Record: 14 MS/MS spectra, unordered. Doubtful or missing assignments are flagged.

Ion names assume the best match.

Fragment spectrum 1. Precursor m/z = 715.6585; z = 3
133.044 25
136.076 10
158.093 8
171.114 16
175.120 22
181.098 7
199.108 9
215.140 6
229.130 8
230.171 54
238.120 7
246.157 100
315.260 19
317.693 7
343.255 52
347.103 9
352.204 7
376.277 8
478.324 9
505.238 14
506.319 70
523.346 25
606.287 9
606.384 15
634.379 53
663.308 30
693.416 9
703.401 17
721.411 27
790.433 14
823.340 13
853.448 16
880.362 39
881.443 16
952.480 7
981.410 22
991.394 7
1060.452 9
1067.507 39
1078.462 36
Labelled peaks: y1 +R at 175.12; y2 +A at 246.16; y3++ +D at 181.10; y5 +GS at 505.24; y6 +T at 606.29; y7 +G at 663.31; y8 +C(cam) at 823.34; y9 +G at 880.36; y10 +T at 981.41; y11 +P at 1078.46; b1 +(tmt)-L at 343.26; b2 +Y at 506.32; b3 +Q at 634.38; b4 +S at 721.41; b5 +C(cam) at 881.44; b6 +A at 952.48; b7 +D at 1067.51; y1-NH3 at 158.09; y2-NH3 at 229.13; y11-H2O at 1060.45; b4-H2O at 703.40; a1 at 315.26; a2 at 478.32; a3 at 606.38; a4 at 693.42; a5 at 853.45; internal-PT-CO at 171.11; internal-PT at 199.11; internal-C(cam)AD at 347.10; C(cam) immonium at 133.04; Y immonium at 136.08; whole tag at 230.17
Peptide candidates:
1) (tmt)-LYQSC(cam)ADPTGC(cam)GTGSDAR (99%)

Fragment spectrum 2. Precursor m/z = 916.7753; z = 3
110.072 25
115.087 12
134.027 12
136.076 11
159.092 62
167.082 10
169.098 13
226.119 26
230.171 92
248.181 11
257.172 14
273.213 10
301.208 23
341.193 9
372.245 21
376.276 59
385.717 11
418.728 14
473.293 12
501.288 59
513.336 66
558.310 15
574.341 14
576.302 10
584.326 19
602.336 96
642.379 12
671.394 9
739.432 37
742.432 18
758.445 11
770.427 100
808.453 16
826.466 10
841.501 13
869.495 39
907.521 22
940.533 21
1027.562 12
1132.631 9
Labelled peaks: none made
Peptide candidates: none found

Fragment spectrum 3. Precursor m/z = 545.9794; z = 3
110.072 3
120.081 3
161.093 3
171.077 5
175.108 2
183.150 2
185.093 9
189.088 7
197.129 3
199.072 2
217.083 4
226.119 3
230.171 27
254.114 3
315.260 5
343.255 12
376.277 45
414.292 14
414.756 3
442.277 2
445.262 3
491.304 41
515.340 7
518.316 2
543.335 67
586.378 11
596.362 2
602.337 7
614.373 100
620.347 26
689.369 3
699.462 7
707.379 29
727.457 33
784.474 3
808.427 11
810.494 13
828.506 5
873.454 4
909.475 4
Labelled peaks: y1 +K(tmt) at 376.28; y3 +DE at 620.35; y4 +S at 707.38; y5 +T at 808.43; y6 +T at 909.48; b1 +(tmt)-I at 343.26; y3-H2O at 602.34; y4-H2O at 689.37; a1 at 315.26; whole tag at 230.17
Peptide candidates:
1) (tmt)-IRIN(deam)TTSDEK(tmt) (75%)
2) (tmt)-IRIN(deam)TTSEDK(tmt) (10%)
The order of two neighbouring residues is in doubt.

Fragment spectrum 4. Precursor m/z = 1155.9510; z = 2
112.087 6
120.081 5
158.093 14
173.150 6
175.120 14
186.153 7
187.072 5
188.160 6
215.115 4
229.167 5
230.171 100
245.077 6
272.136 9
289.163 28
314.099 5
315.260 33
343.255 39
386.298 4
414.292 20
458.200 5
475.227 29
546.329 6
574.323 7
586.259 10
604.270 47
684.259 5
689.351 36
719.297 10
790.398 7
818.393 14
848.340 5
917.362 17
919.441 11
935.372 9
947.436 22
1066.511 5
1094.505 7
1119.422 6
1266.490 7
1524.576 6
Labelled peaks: y1 +R at 175.12; y3 +GG at 289.16; y5 +GE at 475.23; y6 +E at 604.27; y7 +D at 719.30; y8 +E at 848.34; b1 +(tmt)-I at 343.26; b2 +A at 414.29; b3 +C(cam) at 574.32; b4 +D at 689.35; b5 +E at 818.39; b6 +E at 947.44; b7 +F at 1094.51; y1-NH3 at 158.09; y2-NH3 at 215.12; y3-NH3 at 272.14; y5-NH3 at 458.20; y6-H2O at 586.26; y9-H3PO4 at 917.36; y11-H3PO4 at 1119.42; y12-H3PO4 at 1266.49; y14-H3PO4 at 1524.58; a1 at 315.26; a2 at 386.30; a3 at 546.33; a5 at 790.40; a6 at 919.44; a7 at 1066.51; internal-EG at 187.07; internal-DE at 245.08; R-NH3 immonium at 112.09; F immonium at 120.08; whole tag at 230.17
Peptide candidates:
1) (tmt)-IAC(cam)DEEFSDS(ph)EDEGEGGR (70%)
2) (tmt)-IAC(cam)DEEFS(ph)DSEDEGEGGR (30%)
Same sequence; the site is what is uncertain.

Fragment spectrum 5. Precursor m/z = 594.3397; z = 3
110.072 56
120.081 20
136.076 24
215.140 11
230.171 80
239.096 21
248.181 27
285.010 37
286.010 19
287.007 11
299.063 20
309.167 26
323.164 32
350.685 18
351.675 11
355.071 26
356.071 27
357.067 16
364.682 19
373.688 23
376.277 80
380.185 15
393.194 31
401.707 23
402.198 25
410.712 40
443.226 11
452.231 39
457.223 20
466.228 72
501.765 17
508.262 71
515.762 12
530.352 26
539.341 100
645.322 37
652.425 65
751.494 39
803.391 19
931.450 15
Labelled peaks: y1 +K(tmt) at 376.28; y2 +Y at 539.34; y3 +I at 652.43; y4 +V at 751.49; b2 +(tmt)-YN(deam) at 508.26; b3 +H at 645.32; b3++ at 323.16; b4++ +T at 373.69; b5 +G at 803.39; b5++ at 402.20; b6 +Q at 931.45; b6++ at 466.23; b7++ +V at 515.76; b4-H2O++ at 364.68; b5-H2O++ at 393.19; b6-H2O++ at 457.22; H immonium at 110.07; Y immonium at 136.08; whole tag at 230.17
Peptide candidates:
1) (tmt)-YN(deam)HTGQVVIYK(tmt) (99%)

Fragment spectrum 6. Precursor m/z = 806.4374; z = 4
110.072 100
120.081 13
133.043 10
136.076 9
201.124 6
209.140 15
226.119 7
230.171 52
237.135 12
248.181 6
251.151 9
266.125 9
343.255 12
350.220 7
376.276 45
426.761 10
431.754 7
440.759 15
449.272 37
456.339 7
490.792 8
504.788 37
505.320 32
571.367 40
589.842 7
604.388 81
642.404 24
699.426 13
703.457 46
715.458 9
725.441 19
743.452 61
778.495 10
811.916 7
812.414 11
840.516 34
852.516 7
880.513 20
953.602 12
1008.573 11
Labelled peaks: none made
Peptide candidates: none found

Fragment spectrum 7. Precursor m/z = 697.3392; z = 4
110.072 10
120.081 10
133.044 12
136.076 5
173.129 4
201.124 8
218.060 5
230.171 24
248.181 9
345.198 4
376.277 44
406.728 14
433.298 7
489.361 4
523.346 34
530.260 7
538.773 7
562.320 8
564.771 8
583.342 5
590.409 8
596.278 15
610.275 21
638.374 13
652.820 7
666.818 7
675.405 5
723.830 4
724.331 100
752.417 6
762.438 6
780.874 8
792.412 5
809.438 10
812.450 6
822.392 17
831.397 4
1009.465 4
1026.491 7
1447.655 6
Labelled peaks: y1 +K(tmt) at 376.28; y2 +F at 523.35; y3 +D at 638.37; y4 +N at 752.42; y5 +G at 809.44; y7 +GC(cam) at 1026.49; b1 +(tmt)-D at 345.20; b5 at 812.45; b5++ at 406.73; b7++ +SC(cam) at 530.26; b8++ +C(cam) at 610.28; b9++ +I at 666.82; b10 +N(deam) at 1447.66; b10++ at 724.33; b11++ +I at 780.87; b12++ +T at 831.40; y5-NH3 at 792.41; y7-NH3 at 1009.47; b3-NH3 at 583.34; b12-H2O++ at 822.39; internal-TV-CO at 173.13; internal-TV at 201.12; internal-GC(cam) at 218.06; F immonium at 120.08; C(cam) immonium at 133.04; whole tag at 230.17
Peptide candidates:
1) (tmt)-DRVPDSC(cam)C(cam)IN(deam)ITVGC(cam)GNDFK(tmt) (99%)

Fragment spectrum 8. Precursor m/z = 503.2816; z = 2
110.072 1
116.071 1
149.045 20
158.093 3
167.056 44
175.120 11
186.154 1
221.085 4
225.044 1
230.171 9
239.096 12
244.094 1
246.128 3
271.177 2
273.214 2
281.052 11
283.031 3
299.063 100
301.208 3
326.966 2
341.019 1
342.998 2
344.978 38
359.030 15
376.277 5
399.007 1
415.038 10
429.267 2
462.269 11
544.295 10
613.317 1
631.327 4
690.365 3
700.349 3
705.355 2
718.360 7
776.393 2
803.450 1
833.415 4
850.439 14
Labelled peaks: y1 +R at 175.12; y4 +SSL at 462.27; y6 +NQ(deam) at 705.36; b1 +(tmt)-A at 301.21; b3 +NQ(deam) at 544.30; b4 +S at 631.33; b5 +S at 718.36; y1-NH3 at 158.09; y2-NH3 at 271.18; b4-H2O at 613.32; b5-H2O at 700.35; a1 at 273.21; a5 at 690.37; whole tag at 230.17
Peptide candidates:
1) (tmt)-ANQ(deam)SSLR (70%)
2) (tmt)-AN(deam)QSSLR (25%)
Same sequence; the site is what is uncertain.

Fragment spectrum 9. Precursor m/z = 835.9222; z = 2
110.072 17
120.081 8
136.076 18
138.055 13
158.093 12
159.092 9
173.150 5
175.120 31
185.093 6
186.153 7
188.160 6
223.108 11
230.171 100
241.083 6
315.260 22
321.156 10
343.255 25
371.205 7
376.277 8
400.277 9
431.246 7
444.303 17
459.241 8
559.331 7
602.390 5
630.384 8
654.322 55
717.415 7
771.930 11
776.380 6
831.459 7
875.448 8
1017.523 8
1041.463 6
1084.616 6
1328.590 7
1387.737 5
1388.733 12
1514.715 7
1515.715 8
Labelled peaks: y1 +R at 175.12; y6 at 654.32; y10 at 1041.46; y12 +TW at 1328.59; b1 +(tmt)-L at 343.26; b2 +T at 444.30; b3 +W at 630.38; b4 +S at 717.42; b5 +N at 831.46; b7 +AN(deam) at 1017.52; y1-NH3 at 158.09; y2-NH3 at 321.16; a1 at 315.26; a3 at 602.39; Y immonium at 136.08; W immonium at 159.09; whole tag at 230.17
Peptide candidates:
1) (tmt)-LTWSNAN(deam)GTASYR (99%)

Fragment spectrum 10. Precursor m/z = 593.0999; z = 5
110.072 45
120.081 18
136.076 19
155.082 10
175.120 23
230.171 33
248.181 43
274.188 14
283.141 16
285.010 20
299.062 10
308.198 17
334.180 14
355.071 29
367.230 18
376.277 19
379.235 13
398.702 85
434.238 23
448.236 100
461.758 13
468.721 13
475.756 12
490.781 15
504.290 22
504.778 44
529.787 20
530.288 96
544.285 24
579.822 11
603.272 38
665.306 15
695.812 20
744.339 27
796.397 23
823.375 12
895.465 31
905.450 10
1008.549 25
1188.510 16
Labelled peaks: y1 +R at 175.12; y5 at 665.31; y7++ +RN(deam) at 468.72; y10++ +PGD at 603.27; y12++ +GQ at 695.81; y13++ +P at 744.34; y15++ +AS at 823.38; b1 +(tmt)-H at 367.23; b2 +H at 504.29; b3++ +Y at 334.18; b4 +E at 796.40; b4++ at 398.70; b5 +V at 895.47; b5++ at 448.24; b6 +I at 1008.55; b6++ at 504.78; y10-NH3 at 1188.51; internal-PG at 155.08; internal-PGQ at 283.14; internal-IPP at 308.20; internal-PPLA at 379.24; H immonium at 110.07; Y immonium at 136.08; whole tag at 230.17
Peptide candidates:
1) (tmt)-HHYEVIPPLASPGQPGDRN(deam)C(cam)TTQR at M+1 (90%)
2) (tmt)-HHYEVIPPLASPGQPGDRNC(cam)TTQ(deam)R at M+1 (5%)
Same sequence; the site is what is uncertain.

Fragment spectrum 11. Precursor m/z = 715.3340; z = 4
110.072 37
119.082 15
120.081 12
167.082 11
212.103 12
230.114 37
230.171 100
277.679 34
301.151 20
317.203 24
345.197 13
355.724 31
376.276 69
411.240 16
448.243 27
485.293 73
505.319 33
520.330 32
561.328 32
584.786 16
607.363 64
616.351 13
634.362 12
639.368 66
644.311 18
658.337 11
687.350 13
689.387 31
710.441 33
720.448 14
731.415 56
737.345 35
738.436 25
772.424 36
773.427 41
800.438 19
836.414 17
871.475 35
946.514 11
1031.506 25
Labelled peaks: none made
Peptide candidates: unidentified

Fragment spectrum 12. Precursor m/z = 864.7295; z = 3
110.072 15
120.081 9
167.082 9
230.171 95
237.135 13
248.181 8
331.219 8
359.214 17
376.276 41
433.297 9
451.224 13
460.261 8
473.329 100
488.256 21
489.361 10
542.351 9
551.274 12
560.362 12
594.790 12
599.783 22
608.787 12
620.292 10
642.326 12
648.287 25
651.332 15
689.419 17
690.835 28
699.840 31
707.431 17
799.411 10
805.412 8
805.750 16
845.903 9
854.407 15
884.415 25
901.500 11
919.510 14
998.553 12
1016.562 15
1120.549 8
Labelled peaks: y1 +K(tmt) at 376.28; y2 +P at 473.33; y3 +S at 560.36; y4 +F at 707.43; y6 +PD at 919.51; y6++ at 460.26; y7 +P at 1016.56; b1 +(tmt)-E at 359.21; b2 +E at 488.26; b3 +C(cam) at 648.29; b5++ +PR at 451.22; y3-H2O at 542.35; y4-H2O at 689.42; y6-H2O at 901.50; y7-H2O at 998.55; b5-NH3 at 884.42; b8-H3PO4++ at 599.78; a1 at 331.22; a3 at 620.29; F immonium at 120.08; whole tag at 230.17
Peptide candidates:
1) (tmt)-EEC(cam)PRPMS(ph)IS(ph)PPDFSPK(tmt) (98%)

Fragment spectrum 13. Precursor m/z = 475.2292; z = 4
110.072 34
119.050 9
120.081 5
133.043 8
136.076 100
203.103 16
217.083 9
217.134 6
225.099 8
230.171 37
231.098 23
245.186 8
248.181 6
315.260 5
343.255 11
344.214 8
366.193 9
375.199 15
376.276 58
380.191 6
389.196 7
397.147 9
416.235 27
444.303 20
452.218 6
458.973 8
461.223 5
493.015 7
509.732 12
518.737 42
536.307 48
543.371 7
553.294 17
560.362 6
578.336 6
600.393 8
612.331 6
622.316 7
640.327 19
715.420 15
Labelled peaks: y1 +K(tmt) at 376.28; y2 +C(cam) at 536.31; b2 +(tmt)-AN(deam) at 416.24; b3 +H at 553.29; b4 +S at 640.33; b5++ +H at 389.20; b7++ +SG at 461.22; b8++ +D at 518.74; b4-H2O at 622.32; b5-H2O++ at 380.19; b7-H2O++ at 452.22; b8-H2O++ at 509.73; a4 at 612.33; internal-HS at 225.10; internal-HSGD at 397.15; H immonium at 110.07; C(cam) immonium at 133.04; Y immonium at 136.08; whole tag at 230.17
Peptide candidates:
1) (tmt)-AN(deam)HSHSGDYYC(cam)K(tmt) (99%)

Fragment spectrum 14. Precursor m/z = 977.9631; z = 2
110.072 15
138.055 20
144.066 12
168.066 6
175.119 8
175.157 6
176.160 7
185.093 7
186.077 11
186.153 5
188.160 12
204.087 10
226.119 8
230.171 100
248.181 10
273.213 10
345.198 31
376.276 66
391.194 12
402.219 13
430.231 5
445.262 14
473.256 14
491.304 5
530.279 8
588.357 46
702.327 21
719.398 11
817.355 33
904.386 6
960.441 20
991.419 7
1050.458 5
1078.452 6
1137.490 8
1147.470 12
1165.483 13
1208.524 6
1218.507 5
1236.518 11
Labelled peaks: y1 +K(tmt) at 376.28; y2 +D at 491.30; y3 +P at 588.36; y4 +M at 719.40; b1 +(tmt)-D at 345.20; b2 +G at 402.22; b3 +A at 473.26; b4 +G at 530.28; b6 +GD at 702.33; b7 +N(deam) at 817.36; b8 +S at 904.39; b9 +S at 991.42; b10 +S at 1078.45; b11 +S at 1165.48; b12 +A at 1236.52; b11-H2O at 1147.47; b12-H2O at 1218.51; a3 at 445.26; a10 at 1050.46; a11 at 1137.49; a12 at 1208.52; whole tag at 230.17
Peptide candidates:
1) (tmt)-DGAGGDN(deam)SSSSAMPDK(tmt) (99%)

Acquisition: The sample derives from Mus musculus. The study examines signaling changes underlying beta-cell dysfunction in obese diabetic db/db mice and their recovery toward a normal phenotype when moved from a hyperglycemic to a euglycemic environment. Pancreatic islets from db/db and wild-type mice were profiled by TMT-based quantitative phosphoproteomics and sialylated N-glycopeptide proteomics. Islet proteins digested, TMT labeled, sequential TiO2 enrichment of phosphopeptides and formerly sialylated N-linked glycopeptides; LC-MS/MS on Orbitrap Fusion Lumos and Q Exactive HF.